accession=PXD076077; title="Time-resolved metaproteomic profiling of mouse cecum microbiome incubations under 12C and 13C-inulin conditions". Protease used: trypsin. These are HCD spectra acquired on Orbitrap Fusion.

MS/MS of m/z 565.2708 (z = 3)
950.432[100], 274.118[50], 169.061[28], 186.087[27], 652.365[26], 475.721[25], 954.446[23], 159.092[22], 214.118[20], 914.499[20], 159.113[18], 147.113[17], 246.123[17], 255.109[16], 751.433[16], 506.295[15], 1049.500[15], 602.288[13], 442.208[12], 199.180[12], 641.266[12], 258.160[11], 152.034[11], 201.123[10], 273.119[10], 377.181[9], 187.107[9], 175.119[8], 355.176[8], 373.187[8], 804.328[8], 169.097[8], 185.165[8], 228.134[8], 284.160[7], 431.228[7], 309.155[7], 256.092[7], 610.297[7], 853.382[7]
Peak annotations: 147.113 (y1 +K); 610.297 (y4 +HYY); 853.382 (y6 +NE); 950.432 (y7 +P); 475.721 (y7^2); 1049.500 (y8 +V); 186.087 (b2 +GQ); 273.119 (b3 +S); 169.061 (b2-NH3); 255.109 (b3-H2O); 256.092 (b3-NH3); 159.113 (int SV-CO); 169.097 (int SV-H2O); 187.107 (int SV); 246.123 (int SW-CO); 274.118 (int SW); 355.176 (int VSW-H2O); 373.187 (int VSW); 641.266 (int PNEHY); 804.328 (int PNEHYY); 159.092 (immonium W)
Rank 1: GQSVSWVPNEHYYK (0.99)
Matched intensity: 63% | Bond coverage: 7 of 13 | Residues the ladder does not order: G1-Q2, V4-W6, N9-E10, H11-Y13